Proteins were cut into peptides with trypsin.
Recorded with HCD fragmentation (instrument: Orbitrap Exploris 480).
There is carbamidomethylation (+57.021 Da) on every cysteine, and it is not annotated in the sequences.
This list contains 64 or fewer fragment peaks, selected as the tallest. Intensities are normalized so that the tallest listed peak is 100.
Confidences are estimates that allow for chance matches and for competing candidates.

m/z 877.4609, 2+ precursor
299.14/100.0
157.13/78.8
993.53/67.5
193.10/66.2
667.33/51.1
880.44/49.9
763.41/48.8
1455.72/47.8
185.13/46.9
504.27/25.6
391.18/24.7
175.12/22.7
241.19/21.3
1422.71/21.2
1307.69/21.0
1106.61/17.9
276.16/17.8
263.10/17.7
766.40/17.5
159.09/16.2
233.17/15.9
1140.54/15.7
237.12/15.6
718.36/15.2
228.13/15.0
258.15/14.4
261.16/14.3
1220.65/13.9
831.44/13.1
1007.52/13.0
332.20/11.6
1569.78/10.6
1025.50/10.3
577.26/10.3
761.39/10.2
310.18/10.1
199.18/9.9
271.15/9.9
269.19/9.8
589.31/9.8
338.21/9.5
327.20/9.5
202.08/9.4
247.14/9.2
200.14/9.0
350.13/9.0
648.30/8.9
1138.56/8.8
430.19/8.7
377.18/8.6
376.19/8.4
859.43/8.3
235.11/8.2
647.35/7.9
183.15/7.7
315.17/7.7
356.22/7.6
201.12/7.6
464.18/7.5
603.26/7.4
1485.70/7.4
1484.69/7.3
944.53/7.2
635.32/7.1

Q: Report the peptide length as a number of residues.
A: Peptide length = 15 residues.

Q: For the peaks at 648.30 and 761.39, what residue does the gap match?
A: The spacing of 113.09 matches leucine or isoleucine (L/I), whose residue mass is 113.08.

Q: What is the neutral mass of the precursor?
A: It comes to 1752.907 Da, via (m/z − 1.00728) × 2.

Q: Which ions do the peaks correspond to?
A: 157.13: a(2), 185.13: b(2), 200.14: int. NI-28, 202.08: int. SN, 228.13: int. NI, 233.17: int. LF-28, 235.11: int. FD-28, 258.15: y(2)-18, 261.16: int. LF, 263.10: int. FD, 276.16: y(2), 315.17: int. SNI, 327.20: int. INV, 332.20: b(3), 350.13: int. FDS, 376.19: int. LFD, 377.18: int. NVY, 391.18: y(3), 430.19: int. DSNI, 464.18: int. FDSN, 504.27: y(4), 648.30: b(6), 667.33: y(5), 761.39: b(7), 766.40: y(6), 880.44: y(7), 993.53: y(8), 1106.61: y(9), 1220.65: y(10), 1307.69: y(11), 1422.71: y(12), 1569.78: y(13)

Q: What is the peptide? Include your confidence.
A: ALFDSNIINVYLDEK [0.90]

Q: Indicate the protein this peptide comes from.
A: Glutathione S-transferase omega 1 (692819, Q2F689), residues 77 to 91.

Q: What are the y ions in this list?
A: y2, y3, y4, y5, y6, y7, y8, y9, y10, y11, y12 and y13.